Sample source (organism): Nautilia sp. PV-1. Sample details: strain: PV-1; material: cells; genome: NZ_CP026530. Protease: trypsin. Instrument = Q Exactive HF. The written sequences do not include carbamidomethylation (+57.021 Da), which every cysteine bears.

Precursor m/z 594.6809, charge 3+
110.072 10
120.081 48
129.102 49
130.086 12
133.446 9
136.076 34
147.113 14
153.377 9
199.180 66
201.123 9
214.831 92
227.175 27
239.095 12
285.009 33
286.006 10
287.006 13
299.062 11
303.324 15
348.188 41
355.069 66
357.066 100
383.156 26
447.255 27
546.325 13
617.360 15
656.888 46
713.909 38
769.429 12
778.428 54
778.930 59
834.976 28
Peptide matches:
1. LLENPVRPFVAVVGGSK (very strong, 99%)
Modified residues: none | Elemental formula: C82H136N22O22 | Theoretical neutral mass: 1781.0200 Da | Explained intensity: 55% | Measured neutral mass: 1781.021 Da | Order taken from the database: P5-V10, G14-S16
Annotation: a(2) = 199.18, y(15)^2+ M+1 = 778.93, y(15)^2+ = 778.43, y(1)-H2O = 129.10, immonium F = 120.08, y(13)^2+ = 656.89, y(4) = 348.19, y(14)^2+ = 713.91, y(16)^2+ = 834.98, y(5) = 447.26, b(2) = 227.18, y(7) = 617.36, y(1) = 147.11, y(6) = 546.33, y(1)-NH3 = 130.09, y(15)-H2O^2+ = 769.43